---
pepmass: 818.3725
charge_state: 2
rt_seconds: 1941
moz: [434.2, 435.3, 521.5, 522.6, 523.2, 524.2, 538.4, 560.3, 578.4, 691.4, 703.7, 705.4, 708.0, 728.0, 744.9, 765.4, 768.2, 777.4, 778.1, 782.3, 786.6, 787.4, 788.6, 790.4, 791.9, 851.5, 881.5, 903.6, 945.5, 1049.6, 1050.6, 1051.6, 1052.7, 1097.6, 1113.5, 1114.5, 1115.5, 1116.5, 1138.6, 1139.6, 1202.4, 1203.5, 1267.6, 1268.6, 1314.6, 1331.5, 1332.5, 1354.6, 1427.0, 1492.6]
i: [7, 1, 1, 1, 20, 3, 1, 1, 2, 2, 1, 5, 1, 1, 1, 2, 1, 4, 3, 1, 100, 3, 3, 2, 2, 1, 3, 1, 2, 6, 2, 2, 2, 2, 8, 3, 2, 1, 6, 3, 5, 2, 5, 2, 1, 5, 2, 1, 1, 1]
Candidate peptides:
- (+304.21)-ESGIC(+57.02)M(+15.99)DSGGFR	99%
Monoisotopic mass: 1634.7335 Da
Cleavages seen: 4 of 11
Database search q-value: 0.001
Source protein: Secernin-2 (Scrn2, Q6AYR8)
Measured neutral mass: 1634.730 Da
Order taken from the database: S2-I4, C5-D7, S8-G10, F11-R12
Annotated peaks:
mz,ion
523.2,y5
945.5,y8 +C(+57.02)M(+15.99)D
1202.4,y11 +SGI
434.2,b1 +(+304.21)-E
691.4,b4 +SGI
1113.5,b7 +C(+57.02)M(+15.99)D
1314.6,b10 +SGG
435.3,b1 13C
524.2,y5 13C
1114.5,b7 13C
1203.5,y11 13C

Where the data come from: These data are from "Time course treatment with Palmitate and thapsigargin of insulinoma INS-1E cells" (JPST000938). Sample organism: Rattus rattus. The sample: material: INS-1E insulinoma cells; strain: INS-1E. Digested with trypsin. Instrument used: LTQ Orbitrap Velos. Fragmentation used: CID. Fragment tolerance: 0.5 m/z.